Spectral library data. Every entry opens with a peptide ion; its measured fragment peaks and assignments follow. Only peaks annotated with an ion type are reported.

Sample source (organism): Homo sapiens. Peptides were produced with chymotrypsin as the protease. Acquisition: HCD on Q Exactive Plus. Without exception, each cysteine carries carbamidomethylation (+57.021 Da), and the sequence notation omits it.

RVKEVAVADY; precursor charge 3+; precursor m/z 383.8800
1) 102.055 (39) (imm E)
2) 120.081 (197) (b2-NH3(2+))
3) 136.076 (999) (imm Y)
4) 182.081 (536) (y1)
5) 239.149 (44) (b2-NH3)
6) 297.108 (47) (y2)
7) 306.694 (47) (b5(2+))
8) 342.214 (104) (b6(2+))
9) 391.748 (82) (b7(2+))
10) 484.779 (60) (b9(2+))
11) 513.315 (74) (b4)
12) 612.383 (83) (b5)
13) 655.426 (81) (a6)
14) 683.418 (216) (b6)
Probability correct: 99%

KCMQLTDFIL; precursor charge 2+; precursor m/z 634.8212
1) 101.071 (81) (imm Q)
2) 120.081 (999) (imm F)
3) 132.102 (183) (y1)
4) 217.082 (93) (int(TD))
5) 227.176 (46) (y2-H2O)
6) 242.150 (52) (int(QL))
7) 245.185 (185) (y2)
8) 260.107 (25) (int(MQ))
9) 289.132 (25) (b2)
10) 331.161 (45) (b5(2+))
11) 364.151 (63) (int(TDF))
12) 372.679 (83) (b6-H2O(2+))
13) 430.192 (77) (b7-H2O(2+))
14) 439.196 (52) (b7(2+))
15) 477.232 (53) (int(LTDF))
16) 531.205 (32) (b4-NH3)
17) 533.219 (35) (int(CMQL))
18) 548.230 (109) (b4)
19) 661.317 (140) (b5)
20) 762.350 (62) (b6)
21) 859.377 (60) (b7-H2O)
22) 877.389 (700) (b7)
23) 996.456 (62) (a8)
24) 1006.445 (107) (b8-H2O)
25) 1007.427 (86) (b8-NH3)
26) 1024.455 (607) (b8)
27) 1120.506 (25) (b9-NH3)
28) 1137.526 (62) (b9)
Probability correct: 99%

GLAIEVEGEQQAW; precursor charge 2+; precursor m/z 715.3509
1) 101.071 (142) (imm Q)
2) 102.055 (64) (imm E)
3) 143.118 (196) (a2)
4) 159.091 (358) (imm W)
5) 171.113 (388) (b2)
6) 205.097 (999) (y1)
7) 242.150 (757) (b3)
8) 276.134 (452) (y2)
9) 314.171 (72) (int(AIE))
10) 315.129 (123) (int(GEQ))
11) 327.238 (158) (a4)
12) 355.234 (144) (b4)
13) 386.181 (102) (y3-H2O)
14) 404.193 (55) (y3)
15) 443.186 (87) (int(GEQQ))
16) 444.171 (85) (int(EGEQ))
17) 456.282 (87) (a5)
18) 484.276 (168) (b5)
19) 555.351 (72) (a6)
20) 583.346 (139) (b6)
21) 712.387 (85) (b7)
22) 898.450 (72) (b9)
23) 1026.509 (56) (b10)
Probability correct: 99%

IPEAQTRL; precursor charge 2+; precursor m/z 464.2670
1) 101.071 (18) (imm Q)
2) 102.055 (13) (imm E)
3) 183.149 (52) (a2)
4) 199.107 (103) (int(PE-CO))
5) 211.144 (37) (b2)
6) 227.102 (137) (int(PE))
7) 298.139 (29) (int(PEA))
8) 340.187 (12) (b3)
9) 389.251 (30) (y3)
10) 398.719 (44) (b7(2+))
11) 407.724 (999) (y7(2+))
12) 517.308 (53) (y4)
13) 588.346 (301) (y5)
14) 699.378 (20) (y6-H2O)
15) 717.388 (303) (y6)
16) 814.440 (255) (y7)
Probability correct: 99%

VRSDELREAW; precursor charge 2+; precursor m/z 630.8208
1) 102.055 (280) (imm E)
2) 159.092 (218) (imm W)
3) 205.097 (501) (y1)
4) 239.150 (684) (b2-NH3)
5) 256.177 (155) (b2)
6) 276.135 (235) (y2)
7) 428.733 (268) (b7(2+))
8) 458.235 (999) (b4)
9) 484.745 (132) (b8-NH3(2+))
10) 493.257 (420) (b8(2+))
11) 528.775 (285) (b9(2+))
12) 572.773 (115) (y9-NH3(2+))
13) 587.278 (596) (b5)
14) 621.816 (293) (prec-H2O(2+))
15) 622.312 (452) (prec-NH3(2+))
16) 674.363 (562) (y5)
17) 700.364 (146) (b6)
18) 803.402 (719) (y6)
19) 839.430 (234) (b7-NH3)
20) 918.431 (107) (y7)
21) 968.473 (342) (b8-NH3)
22) 1005.463 (880) (y8)
23) 1039.511 (291) (b9-NH3)
24) 1144.533 (218) (y9-NH3)
Probability correct: 99%

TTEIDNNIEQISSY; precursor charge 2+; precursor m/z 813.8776
1) 101.071 (124) (imm Q)
2) 102.055 (118) (imm E)
3) 136.076 (301) (imm Y)
4) 147.076 (218) (int(SS-CO))
5) 175.071 (433) (int(SS))
6) 175.107 (131) (a2)
7) 182.081 (999) (y1)
8) 185.092 (186) (b2-H2O)
9) 201.123 (70) (int(IS))
10) 203.102 (180) (b2)
11) 214.154 (59) (int(QI-CO))
12) 240.097 (152) (int(EQ-H2O))
13) 242.150 (72) (int(QI))
14) 243.133 (64) (int(EI))
15) 251.102 (157) (y2-H2O)
16) 258.108 (226) (int(EQ))
17) 269.113 (898) (y2)
18) 314.134 (258) (b3-H2O)
19) 332.145 (222) (b3)
20) 338.134 (137) (y3-H2O)
21) 342.177 (49) (int(NNI))
22) 344.120 (65) (int(DNN))
23) 353.181 (90) (int(IEQ-H2O))
24) 356.145 (270) (y3)
25) 371.192 (133) (int(IEQ))
26) 445.229 (88) (b4)
27) 451.216 (73) (y4-H2O)
28) 457.203 (121) (int(IDNN))
29) 469.228 (61) (y4)
30) 560.256 (61) (b5)
31) 674.298 (50) (b6)
32) 770.328 (76) (b7-H2O)
33) 771.315 (186) (b7-NH3)
34) 788.341 (208) (b7)
35) 883.413 (64) (b8-H2O)
36) 884.399 (161) (b8-NH3)
37) 901.425 (263) (b8)
38) 1012.461 (60) (b9-H2O)
39) 1013.441 (94) (b9-NH3)
40) 1030.468 (104) (b9)
41) 1140.520 (59) (b10-H2O)
42) 1141.506 (104) (b10-NH3)
43) 1158.525 (148) (b10)
Probability correct: 99%